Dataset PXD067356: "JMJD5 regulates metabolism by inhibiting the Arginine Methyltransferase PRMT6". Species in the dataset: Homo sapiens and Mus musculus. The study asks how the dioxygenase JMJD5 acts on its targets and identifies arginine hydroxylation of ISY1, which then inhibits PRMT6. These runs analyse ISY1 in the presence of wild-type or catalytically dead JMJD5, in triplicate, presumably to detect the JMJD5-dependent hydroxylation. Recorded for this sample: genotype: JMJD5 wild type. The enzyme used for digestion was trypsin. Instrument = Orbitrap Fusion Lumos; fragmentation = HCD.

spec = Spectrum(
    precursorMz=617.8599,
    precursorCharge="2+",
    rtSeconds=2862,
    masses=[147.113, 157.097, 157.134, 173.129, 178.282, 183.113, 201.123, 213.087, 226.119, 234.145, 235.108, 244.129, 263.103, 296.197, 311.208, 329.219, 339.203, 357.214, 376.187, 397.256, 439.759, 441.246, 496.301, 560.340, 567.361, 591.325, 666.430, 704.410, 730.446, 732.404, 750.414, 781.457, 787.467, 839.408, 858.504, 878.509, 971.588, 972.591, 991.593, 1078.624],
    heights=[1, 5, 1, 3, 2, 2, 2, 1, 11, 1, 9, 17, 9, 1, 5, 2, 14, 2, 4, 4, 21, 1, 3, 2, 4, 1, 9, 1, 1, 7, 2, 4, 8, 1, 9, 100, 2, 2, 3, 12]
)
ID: (carb)-ISIPDVGLHLK
Est. probability: 85%
Lower-ranked matches: none
Modifications: carbamylation on the N-terminus; Formula: C56H95N15O16; Explained intensity: 76%; Bond coverage: 8 of 10; Measured neutral mass: 1233.705 Da; Residues whose order the peaks leave open: G7-L8, H9-L10
Marked peaks: 147.113 is y1 | 157.097 is b1 | 173.129 is int(SI-28) | 183.113 is int(SI-18) | 201.123 is int(SI) | 213.087 is int(PD) | 226.119 is b2-18 | 244.129 is b2 | 329.219 is a3 | 339.203 is b3-18 | 357.214 is b3 | 397.256 is y3 | 439.759 is y8^2 | 496.301 is y9^2 | 567.361 is y5 | 666.430 is y6 | 781.457 is y7 | 878.509 is y8 | 991.593 is y9 | 1078.624 is y10